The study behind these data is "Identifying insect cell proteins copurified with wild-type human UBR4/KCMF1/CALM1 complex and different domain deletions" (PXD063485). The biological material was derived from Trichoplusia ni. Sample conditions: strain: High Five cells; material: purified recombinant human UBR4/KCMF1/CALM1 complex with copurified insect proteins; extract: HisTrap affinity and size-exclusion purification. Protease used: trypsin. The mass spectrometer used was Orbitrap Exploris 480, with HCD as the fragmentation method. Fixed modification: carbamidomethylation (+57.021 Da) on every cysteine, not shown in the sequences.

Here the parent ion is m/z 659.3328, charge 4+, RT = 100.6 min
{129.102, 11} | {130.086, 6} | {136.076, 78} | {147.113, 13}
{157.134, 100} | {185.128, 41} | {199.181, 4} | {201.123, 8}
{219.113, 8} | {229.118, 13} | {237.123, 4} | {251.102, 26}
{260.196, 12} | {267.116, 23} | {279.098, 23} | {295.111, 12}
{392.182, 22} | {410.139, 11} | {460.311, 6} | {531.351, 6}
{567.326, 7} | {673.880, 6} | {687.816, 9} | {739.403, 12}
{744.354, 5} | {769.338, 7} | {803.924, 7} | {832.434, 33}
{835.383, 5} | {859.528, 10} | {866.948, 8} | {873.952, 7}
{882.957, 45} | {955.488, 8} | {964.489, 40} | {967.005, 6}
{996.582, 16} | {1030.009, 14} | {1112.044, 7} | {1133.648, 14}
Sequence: ALLDYMYTGEMNVHHSQLASLLK
P(correct): 0.99
Also possible: none
Chemical formula: C117H184N30O35S2; Theoretical neutral mass: 2633.2982 Da; Bonds covered: 15 of 22; Protein match: LOW QUALITY PROTEIN: uncharacterized protein LOC113505486 (LOC113505486, A0A7E5WT54); Residues: 104-126; Organism: Trichoplusia ni; Observed mass: 2633.302 Da; Residues the ladder does not order: A1-L2, L3-Y5, N12-V13, S16-L18, S20-L21
Fragment annotation:
y(1)	147.113
y(2)	260.196
y(4)	460.311
y(5)	531.351
y(8)	859.528
y(9)	996.582
y(10)	1133.648
y(10)²⁺	567.326
y(12)²⁺	673.880
y(13)²⁺	739.403
y(14)²⁺	803.924
y(15)²⁺	832.434
y(16)²⁺	882.957
y(17)²⁺	964.489
y(18)²⁺	1030.009
b(2)	185.128
y(1)-H2O	129.102
y(1)-NH3	130.086
y(16)-H2O²⁺	873.952
y(17)-H2O²⁺	955.488
a(2)	157.134
internal SL	201.123
internal LD	229.118
internal DY-CO	251.102
internal YM-CO	267.116
internal DY	279.098
internal YM	295.111
internal LDY	392.182
internal DYM	410.139
imm Y	136.076